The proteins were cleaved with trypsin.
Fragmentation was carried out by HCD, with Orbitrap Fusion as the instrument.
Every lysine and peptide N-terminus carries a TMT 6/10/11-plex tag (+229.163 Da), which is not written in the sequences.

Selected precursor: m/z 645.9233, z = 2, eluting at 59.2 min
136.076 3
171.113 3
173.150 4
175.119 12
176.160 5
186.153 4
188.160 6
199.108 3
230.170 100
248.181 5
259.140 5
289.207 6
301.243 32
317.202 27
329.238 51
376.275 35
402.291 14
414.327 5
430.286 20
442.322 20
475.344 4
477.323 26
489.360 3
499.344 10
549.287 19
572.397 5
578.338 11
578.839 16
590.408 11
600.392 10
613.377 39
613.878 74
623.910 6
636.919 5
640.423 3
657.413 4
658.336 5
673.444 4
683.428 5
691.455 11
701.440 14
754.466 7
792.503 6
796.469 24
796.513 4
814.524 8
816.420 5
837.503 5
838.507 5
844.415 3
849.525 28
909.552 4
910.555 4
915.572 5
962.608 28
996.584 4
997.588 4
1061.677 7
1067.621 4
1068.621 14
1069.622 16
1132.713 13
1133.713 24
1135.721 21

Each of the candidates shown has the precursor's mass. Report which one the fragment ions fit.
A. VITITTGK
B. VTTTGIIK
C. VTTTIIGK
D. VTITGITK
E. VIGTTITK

E = VIGTTITK. In terms of matched b and y ions, the counts are 6 for A, 6 for B, 5 for C, 9 for D and 14 for E.

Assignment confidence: very high, 99%
Assigned peaks: 230.170 (cleaved tag) | 301.243 (a1+) | 329.238 (b1+) | 376.275 (y1+) | 414.327 (a2+) | 442.322 (b2+) | 477.323 (y2+) | 499.344 (b3+) | 572.397 (y3-H2O+) | 590.408 (y3+) | 600.392 (b4+) | 636.919 (prec-H2O++) | 673.444 (y4-H2O+) | 683.428 (b5-H2O+) | 691.455 (y4+) | 701.440 (b5+) | 792.503 (y5+) | 796.513 (b6-H2O+) | 814.524 (b6+) | 849.525 (y6+) | 915.572 (b7+) | 962.608 (y7+)